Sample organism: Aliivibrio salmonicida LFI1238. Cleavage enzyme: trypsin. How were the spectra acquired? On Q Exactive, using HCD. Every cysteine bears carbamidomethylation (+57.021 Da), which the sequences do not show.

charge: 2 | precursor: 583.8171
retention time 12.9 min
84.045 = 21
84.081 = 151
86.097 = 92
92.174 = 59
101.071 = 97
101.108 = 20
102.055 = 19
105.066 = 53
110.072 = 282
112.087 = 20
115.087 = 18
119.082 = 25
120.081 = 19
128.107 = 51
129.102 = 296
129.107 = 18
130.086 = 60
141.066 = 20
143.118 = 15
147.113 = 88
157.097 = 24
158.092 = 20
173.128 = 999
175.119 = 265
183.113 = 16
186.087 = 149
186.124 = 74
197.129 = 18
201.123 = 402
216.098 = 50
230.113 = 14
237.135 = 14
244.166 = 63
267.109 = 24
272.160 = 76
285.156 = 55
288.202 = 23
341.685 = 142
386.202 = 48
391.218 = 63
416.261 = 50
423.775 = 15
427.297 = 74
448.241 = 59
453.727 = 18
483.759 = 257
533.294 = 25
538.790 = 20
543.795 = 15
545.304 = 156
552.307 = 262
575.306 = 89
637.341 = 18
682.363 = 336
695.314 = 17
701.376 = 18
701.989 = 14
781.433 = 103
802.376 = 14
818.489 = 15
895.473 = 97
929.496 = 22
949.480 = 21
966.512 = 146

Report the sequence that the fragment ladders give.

Precursor (2+) at m/z 583.8171: neutral mass 1165.620 Da.

Reading the y ions from the C-terminus, with water plus a proton (19.018) as the start:
y1 175.119: +156.101 = R
y2 288.202: +113.083 = L/I
y3 416.261: +128.059 = Q
y4 545.304: +129.043 = E
y5 682.363: +137.059 = H
y6 781.433: +99.070 = V
y7 895.473: +114.040 = N
y8 966.512: +71.039 = A
Beyond the last y ion, up to the whole peptide (MH+): 200.11 = a gap, perhaps L/I + S, or T + V

b ions read from the N-terminal end; the starting point is a proton (1.007):
b2 201.123: +200.116 = a gap, perhaps L/I + S, or T + V
b3 272.160: +71.037 = A
b4 386.202: +114.042 = N

These singly charged ions give only part of the sequence: [200.116]ANVHEQLR. Each L may be isoleucine.

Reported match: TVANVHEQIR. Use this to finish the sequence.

200.116 = TV (calculated 200.116)
Peptide mass: 1165.620 Da (calculated).

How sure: 99%
Peak annotations:
  175.119 y1
  288.202 y2
  416.261 y3
  545.304 y4
  682.363 y5
  341.685 y5(2+)
  781.433 y6
  391.218 y6(2+)
  895.473 y7
  448.241 y7(2+)
  966.512 y8
  483.759 y8(2+)
  533.294 y9(2+)
  201.123 b2
  272.160 b3
  386.202 b4
  158.092 y1-NH3
  949.480 y8-NH3
  183.113 b2-H2O
  173.128 a2
  244.166 a3
  575.306 parent-NH3(2+)
  186.087 int. AN
  237.135 int. VH
  267.109 int. HE
  285.156 int. VAN
  84.045 imm. E-H2O
  86.097 imm. L/I
  101.071 imm. Q
  102.055 imm. E
  110.072 imm. H
  112.087 imm. R-NH3